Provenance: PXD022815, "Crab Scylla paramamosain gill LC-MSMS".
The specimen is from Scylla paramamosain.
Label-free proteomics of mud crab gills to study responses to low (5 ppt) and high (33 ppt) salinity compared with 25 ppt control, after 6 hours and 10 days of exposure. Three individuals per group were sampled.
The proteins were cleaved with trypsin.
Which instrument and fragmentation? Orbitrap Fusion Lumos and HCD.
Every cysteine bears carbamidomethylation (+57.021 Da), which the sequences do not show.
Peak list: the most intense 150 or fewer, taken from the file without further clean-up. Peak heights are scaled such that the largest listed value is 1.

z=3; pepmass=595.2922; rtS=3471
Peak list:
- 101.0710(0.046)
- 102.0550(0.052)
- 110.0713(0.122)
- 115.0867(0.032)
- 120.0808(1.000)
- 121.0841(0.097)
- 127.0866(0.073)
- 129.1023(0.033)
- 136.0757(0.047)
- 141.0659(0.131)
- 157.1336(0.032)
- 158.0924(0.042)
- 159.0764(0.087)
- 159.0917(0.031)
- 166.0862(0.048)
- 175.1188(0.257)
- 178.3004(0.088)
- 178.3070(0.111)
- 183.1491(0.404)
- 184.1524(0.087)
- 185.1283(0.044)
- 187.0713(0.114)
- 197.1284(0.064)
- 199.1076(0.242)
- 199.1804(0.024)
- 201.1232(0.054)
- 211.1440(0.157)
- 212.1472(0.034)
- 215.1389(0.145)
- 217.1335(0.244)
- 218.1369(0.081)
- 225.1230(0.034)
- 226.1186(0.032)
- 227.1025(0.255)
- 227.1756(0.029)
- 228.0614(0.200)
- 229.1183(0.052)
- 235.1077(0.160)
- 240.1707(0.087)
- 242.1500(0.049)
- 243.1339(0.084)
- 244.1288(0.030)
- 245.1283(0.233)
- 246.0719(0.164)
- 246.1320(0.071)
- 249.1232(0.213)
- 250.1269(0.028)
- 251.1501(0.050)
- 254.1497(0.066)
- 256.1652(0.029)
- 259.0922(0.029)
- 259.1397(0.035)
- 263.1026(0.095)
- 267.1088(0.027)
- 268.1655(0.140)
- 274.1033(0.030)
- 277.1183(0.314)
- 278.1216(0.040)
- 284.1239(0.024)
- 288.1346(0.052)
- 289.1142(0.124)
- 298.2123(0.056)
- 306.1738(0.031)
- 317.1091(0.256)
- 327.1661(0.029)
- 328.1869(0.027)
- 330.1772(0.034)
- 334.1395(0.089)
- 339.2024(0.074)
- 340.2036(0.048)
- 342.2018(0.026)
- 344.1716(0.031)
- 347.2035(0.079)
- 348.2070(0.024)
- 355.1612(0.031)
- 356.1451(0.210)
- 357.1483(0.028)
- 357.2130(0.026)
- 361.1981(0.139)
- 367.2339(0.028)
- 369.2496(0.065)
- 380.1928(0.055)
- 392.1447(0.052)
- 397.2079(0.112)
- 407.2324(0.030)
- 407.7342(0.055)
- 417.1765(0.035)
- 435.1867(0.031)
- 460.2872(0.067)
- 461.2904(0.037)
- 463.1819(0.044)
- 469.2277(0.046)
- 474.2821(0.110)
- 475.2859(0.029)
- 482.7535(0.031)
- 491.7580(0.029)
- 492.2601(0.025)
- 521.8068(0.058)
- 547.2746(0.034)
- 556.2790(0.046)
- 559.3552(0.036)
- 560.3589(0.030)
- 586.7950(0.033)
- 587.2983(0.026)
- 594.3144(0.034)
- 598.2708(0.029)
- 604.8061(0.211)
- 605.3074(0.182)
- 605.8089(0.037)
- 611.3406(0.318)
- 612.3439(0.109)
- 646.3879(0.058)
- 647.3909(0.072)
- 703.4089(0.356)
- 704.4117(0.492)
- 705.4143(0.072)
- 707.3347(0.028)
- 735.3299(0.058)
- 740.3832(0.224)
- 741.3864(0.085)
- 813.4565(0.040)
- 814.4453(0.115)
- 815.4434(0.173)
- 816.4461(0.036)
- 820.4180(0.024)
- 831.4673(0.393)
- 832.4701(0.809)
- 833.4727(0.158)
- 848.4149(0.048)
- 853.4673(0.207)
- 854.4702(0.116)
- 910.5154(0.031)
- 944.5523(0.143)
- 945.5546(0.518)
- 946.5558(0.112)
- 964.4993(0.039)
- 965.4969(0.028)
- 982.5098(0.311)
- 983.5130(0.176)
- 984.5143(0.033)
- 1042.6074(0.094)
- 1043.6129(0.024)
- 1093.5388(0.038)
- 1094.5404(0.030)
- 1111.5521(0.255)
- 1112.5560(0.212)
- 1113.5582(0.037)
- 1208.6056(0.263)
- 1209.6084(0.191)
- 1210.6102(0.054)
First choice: ADFEIPEELEHLWR
Chance of being right: 0.99
Modified residues: none
Formula: C82H118N20O25
Theoretical neutral mass: 1782.8577 Da
Mass error: -1.6 ppm
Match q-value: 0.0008
Protein match: CLIC N-terminal domain-containing protein (O3P69_008440, A0AAW0SLK4)
Position in protein: 257-270
Residues the ladder does not order: A1-D2
Explained peaks:
m/z 120.0808: imm F
m/z 611.3406: y4
m/z 982.5098: y7
m/z 1208.6056: y9
m/z 175.1188: y1
m/z 1111.5521: y8
m/z 740.3832: y5
m/z 1112.5560: y8+i
m/z 604.8061: y9²⁺
m/z 356.1451: PEE internal
m/z 853.4673: y6
m/z 1209.6084: y9+i
m/z 605.3074: y9²⁺+i
m/z 983.5130: y7+i
m/z 361.1981: y2
m/z 110.0713: imm H
m/z 854.4702: y6+i
m/z 187.0713: b2
m/z 474.2821: y3
m/z 612.3439: y4+i
m/z 121.0841: imm F+i
m/z 334.1395: b3
m/z 159.0764: a2
m/z 741.3864: y5+i
m/z 735.3299: PEELEH internal
m/z 380.1928: LEH internal
m/z 1210.6102: y9+2i
m/z 102.0550: imm E
m/z 392.1447: DFE internal
m/z 469.2277: EIPE internal
m/z 556.2790: y8²⁺
m/z 463.1819: b4
m/z 158.0924: y1-NH3
m/z 964.4993: y7-H2O
m/z 1093.5388: y8-H2O
m/z 1113.5582: y8+2i
m/z 605.8089: y9²⁺+2i
m/z 547.2746: y8-H2O²⁺
m/z 984.5143: y7+2i
m/z 159.0917: imm W
m/z 482.7535: y7-H2O²⁺
m/z 306.1738: y4²⁺
m/z 435.1867: a4
m/z 344.1716: y2-NH3
m/z 1094.5404: y8-H2O+i
m/z 491.7580: y7²⁺
m/z 598.2708: PEELE internal
m/z 475.2859: y3+i
m/z 357.1483: PEE internal+i
m/z 965.4969: y7-H2O+i
m/z 492.2601: y7²⁺+i